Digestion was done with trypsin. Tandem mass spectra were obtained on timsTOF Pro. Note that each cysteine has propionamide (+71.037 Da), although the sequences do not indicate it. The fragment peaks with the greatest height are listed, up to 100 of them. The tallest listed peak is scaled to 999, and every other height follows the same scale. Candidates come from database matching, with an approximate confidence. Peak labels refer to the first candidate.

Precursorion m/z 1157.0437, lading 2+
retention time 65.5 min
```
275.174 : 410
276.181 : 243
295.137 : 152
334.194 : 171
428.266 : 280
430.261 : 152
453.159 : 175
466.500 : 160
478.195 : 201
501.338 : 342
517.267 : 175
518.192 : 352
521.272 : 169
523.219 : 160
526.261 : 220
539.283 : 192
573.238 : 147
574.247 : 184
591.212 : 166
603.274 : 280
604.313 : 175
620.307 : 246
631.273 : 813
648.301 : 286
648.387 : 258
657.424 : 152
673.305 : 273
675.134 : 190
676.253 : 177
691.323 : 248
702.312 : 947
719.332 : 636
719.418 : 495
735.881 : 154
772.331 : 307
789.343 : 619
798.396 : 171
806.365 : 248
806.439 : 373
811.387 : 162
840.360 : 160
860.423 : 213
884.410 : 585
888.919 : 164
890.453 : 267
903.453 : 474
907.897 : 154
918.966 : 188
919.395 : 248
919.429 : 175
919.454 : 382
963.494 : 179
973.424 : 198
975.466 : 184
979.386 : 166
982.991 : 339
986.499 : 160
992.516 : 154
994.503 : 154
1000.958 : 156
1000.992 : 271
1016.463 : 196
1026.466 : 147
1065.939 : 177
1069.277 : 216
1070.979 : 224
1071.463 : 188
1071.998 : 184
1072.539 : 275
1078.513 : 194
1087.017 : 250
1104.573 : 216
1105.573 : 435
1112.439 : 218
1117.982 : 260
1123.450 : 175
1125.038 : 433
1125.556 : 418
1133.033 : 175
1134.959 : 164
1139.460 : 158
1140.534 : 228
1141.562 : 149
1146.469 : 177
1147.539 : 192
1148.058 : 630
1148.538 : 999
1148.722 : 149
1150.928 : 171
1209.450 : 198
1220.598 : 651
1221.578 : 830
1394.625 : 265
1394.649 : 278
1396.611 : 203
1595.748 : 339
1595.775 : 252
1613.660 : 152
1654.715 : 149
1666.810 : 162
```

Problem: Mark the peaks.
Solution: y2 = 275.174; b4 = 478.195; y4 = 501.338; b5-NH3 = 518.192; a6 = 620.307; b6-NH3 = 631.273; b6 = 648.301; y5 = 648.387; b7-NH3 = 702.312; b7 = 719.332; y6 = 719.418; b8-NH3 = 789.343; b8 = 806.365; y7 = 806.439; b9 = 919.454; y12 = 1105.573; parent-H2O^2+ = 1148.058; parent-NH3^2+ = 1148.538; y13 = 1220.598; y14 = 1394.649

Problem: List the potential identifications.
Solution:
1. QGEYGLASICN(+0.98)GGGGASAM(+15.99)LIQK	confident

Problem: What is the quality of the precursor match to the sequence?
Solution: The error is -2.1 ppm relative to the theoretical m/z of 1157.0461.